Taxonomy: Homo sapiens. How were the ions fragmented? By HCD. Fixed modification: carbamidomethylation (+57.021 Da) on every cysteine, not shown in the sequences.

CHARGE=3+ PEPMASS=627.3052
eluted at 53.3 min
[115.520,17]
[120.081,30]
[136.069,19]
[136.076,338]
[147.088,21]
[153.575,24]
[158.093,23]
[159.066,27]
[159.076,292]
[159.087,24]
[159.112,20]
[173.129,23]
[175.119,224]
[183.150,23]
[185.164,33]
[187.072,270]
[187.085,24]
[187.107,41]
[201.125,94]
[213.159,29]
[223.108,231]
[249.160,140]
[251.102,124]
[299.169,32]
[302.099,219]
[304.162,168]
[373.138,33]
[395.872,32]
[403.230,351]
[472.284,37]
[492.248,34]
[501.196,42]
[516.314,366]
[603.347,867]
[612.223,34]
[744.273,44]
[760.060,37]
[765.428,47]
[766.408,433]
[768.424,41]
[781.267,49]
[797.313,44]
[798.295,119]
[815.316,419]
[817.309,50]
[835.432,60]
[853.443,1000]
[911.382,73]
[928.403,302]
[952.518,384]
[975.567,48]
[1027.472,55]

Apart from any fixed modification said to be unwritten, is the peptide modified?
Negative.

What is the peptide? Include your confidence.
1. DADAQENALVSYSLVER, high

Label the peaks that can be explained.
136.076 (immonium Y) | 158.093 (y1-NH3+) | 159.076 (a2+) | 159.112 (internal-VS-CO) | 173.129 (internal-SL-CO) | 175.119 (y1+) | 185.164 (internal-LV-CO) | 187.072 (b2+) | 187.107 (internal-VS) | 201.125 (internal-SL) | 213.159 (internal-LV) | 223.108 (internal-SY-CO) | 251.102 (internal-SY) | 299.169 (internal-NAL) | 302.099 (b3+) | 304.162 (y2+) | 373.138 (b4+) | 403.230 (y3+) | 501.196 (b5+) | 516.314 (y4+) | 603.347 (y5+) | 612.223 (b6-H2O+) | 744.273 (b7+) | 766.408 (y6+) | 797.313 (b8-H2O+) | 798.295 (b8-NH3+) | 815.316 (b8+) | 835.432 (y7-H2O+) | 853.443 (y7+) | 911.382 (b9-NH3+) | 928.403 (b9+) | 952.518 (y8+) | 1027.472 (b10+)